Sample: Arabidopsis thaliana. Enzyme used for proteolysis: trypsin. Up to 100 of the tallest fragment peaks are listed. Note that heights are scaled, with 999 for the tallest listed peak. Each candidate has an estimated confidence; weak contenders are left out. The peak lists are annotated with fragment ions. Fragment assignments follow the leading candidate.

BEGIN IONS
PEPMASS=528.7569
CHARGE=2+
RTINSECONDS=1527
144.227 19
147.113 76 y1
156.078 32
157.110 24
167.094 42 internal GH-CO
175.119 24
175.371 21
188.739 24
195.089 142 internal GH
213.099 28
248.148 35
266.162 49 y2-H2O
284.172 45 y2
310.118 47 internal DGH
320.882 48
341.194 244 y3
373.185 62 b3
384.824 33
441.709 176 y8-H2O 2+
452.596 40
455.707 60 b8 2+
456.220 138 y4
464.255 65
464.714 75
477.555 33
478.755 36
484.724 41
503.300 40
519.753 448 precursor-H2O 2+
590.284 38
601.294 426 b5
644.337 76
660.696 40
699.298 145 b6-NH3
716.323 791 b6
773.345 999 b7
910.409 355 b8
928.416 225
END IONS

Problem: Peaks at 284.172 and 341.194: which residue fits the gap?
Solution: They sit 57.022 apart, and that matches glycine (G) (residue mass 57.021).

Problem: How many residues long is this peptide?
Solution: The peptide has 9 residues.

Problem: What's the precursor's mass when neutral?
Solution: Take the m/z, subtract 1.00728, multiply what remains by 2, and you get 1055.499 Da.

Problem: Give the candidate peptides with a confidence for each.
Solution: RSELDDGHK
Chance of being right: 99%
Close rivals: -

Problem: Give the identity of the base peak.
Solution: That peak, m/z 773.345, is b7: the first 7 residues (RSELDDG), charge 1+.

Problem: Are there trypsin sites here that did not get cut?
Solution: The missed-cleavage count is 1, with no cut after R1.

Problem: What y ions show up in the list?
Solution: y1, y2, y3 and y4.